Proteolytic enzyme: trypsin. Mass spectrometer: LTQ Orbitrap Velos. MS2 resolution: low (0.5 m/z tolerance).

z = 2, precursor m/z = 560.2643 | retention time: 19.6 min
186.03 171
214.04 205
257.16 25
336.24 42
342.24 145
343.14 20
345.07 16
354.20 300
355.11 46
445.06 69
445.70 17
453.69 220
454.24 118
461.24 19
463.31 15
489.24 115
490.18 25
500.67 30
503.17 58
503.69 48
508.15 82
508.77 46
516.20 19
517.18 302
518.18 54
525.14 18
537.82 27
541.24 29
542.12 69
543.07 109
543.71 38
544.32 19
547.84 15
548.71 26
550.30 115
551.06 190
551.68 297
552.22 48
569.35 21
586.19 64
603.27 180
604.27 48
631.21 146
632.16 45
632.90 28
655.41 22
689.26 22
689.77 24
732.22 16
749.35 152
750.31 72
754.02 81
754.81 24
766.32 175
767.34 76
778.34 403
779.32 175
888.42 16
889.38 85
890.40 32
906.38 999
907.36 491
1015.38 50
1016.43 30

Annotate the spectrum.
y2 +HT 257.16, y3 +P 354.20, y4 +Y 517.18, y5 +N 631.21, y6 +F 778.34, y7 +Q 906.38, y7²⁺ 453.69, y8²⁺ +V 503.17, b2 +NV 214.04, b3 +Q 342.24, b4 +F 489.24, b5 +N 603.27, b6 +Y 766.32, y3-H2O 336.24, y7-H2O 888.42, y7-NH3 889.38, b5-NH3 586.19, b6-NH3 749.35, a2 186.03, p-H2O²⁺ 551.06, y3 13C 355.11, b4 13C 490.18, y4 13C 518.18, b5 13C 604.27, y5 13C 632.16, b6-NH3 13C 750.31, b6 13C 767.34, y6 13C 779.32, y7-NH3 13C 890.40, y7 13C 907.36

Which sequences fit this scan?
{"NVQFNYPHT": "99%"}

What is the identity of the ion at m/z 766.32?
The m/z 766.32 peak is b6, meaning the first 6 residues (NVQFNY), charge 1+.

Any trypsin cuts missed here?
No missed sites.

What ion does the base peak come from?
The signal at m/z 906.38 corresponds to y7, namely the last 7 residues (QFNYPHT), charge 1+.

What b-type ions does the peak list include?
b2, b3, b4, b5 and b6.